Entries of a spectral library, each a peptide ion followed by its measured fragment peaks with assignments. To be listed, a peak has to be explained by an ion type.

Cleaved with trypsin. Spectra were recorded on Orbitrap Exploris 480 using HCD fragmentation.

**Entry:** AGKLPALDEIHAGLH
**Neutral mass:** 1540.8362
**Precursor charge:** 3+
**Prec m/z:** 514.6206
1075.553 = 13 [y10]
1004.517 = 14 [y9]
891.432 = 20 [y8]
776.402 = 13 [y7]
647.362 = 8 [y6]
586.806 = 32 [y11++]
538.281 = 9 [y10++]
534.279 = 23 [y5]
526.251 = 8 [int(PALDE)]
397.218 = 21 [y4]
379.209 = 8 [y4-H2O]
370.245 = 43 [b4]
352.235 = 17 [b4-H2O]
282.181 = 9 [int(LPA)]
257.161 = 17 [b3]
156.077 = 46 [y1]
129.066 = 11 [b2]
120.081 = 100 [b3-H2O++]
110.071 = 46 [immonium H]
Probability: 99%

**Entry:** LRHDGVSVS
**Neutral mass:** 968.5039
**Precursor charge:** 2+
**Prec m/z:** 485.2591
765.400 = 24 [b7]
747.389 = 55 [b7-H2O]
737.408 = 10 [a7]
678.368 = 26 [b6]
650.373 = 18 [a6]
579.299 = 20 [b5]
522.278 = 15 [b4]
423.732 = 5 [b8-H2O++]
383.204 = 33 [b7++]
374.199 = 66 [b7-H2O++]
339.688 = 13 [b6++]
294.168 = 6 [int(RH)]
290.154 = 14 [b5++]
270.193 = 16 [b2]
253.166 = 10 [b2-NH3]
244.129 = 5 [int(GVS)]
226.118 = 6 [int(GVS-H2O)]
205.118 = 9 [y2]
187.108 = 16 [y2-H2O]
112.087 = 9 [immonium R-NH3]
110.071 = 100 [immonium H]
Probability: 95%